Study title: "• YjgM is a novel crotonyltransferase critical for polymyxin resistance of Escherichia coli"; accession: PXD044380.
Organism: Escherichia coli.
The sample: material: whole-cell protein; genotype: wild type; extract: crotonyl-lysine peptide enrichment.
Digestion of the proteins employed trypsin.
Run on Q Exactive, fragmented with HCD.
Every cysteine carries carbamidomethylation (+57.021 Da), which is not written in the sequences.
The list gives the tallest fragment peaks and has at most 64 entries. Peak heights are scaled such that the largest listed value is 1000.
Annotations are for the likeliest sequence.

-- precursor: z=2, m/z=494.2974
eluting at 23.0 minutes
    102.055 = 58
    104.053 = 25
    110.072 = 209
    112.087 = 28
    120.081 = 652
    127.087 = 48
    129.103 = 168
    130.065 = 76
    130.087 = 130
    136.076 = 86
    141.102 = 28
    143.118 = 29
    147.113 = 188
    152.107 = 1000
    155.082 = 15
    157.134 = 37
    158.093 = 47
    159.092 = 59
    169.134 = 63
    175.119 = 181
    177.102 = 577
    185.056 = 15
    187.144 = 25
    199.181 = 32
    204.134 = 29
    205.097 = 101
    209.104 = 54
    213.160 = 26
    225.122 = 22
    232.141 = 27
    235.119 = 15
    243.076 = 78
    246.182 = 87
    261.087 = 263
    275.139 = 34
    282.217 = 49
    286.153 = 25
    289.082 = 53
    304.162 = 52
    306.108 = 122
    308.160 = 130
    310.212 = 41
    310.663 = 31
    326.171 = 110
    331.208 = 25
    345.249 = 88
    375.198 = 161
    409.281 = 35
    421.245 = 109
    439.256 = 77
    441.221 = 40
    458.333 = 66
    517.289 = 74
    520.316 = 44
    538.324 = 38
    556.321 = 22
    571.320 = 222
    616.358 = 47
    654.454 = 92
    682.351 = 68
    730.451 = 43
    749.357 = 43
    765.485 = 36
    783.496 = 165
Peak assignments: y1 +K = 147.113, y2 +V = 246.182, y3 +V = 345.249, y4 +I = 458.333, y5 +K[Crotonyl] = 654.454, y6 +E = 783.496, b2 +GF = 205.097, b7++ = 421.245, y1-H2O = 129.103, y1-NH3 = 130.087, y6-H2O = 765.485, a2 = 177.102, int K[Crotonyl]IV = 409.281, int EK[Crotonyl]I = 439.256, int EK[Crotonyl]IV = 538.324, E immonium = 102.055, F immonium = 120.081
Assignment: GFEK[Crotonyl]IVVK (90%)
Modifications: crotonylation on K4 | Theoretical neutral mass: 986.5801 Da | Mass error: +0.2 ppm | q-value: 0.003 | Species: Escherichia coli | Cleavage: one end was not made by the enzyme | Residues whose order the peaks leave open: G1-F2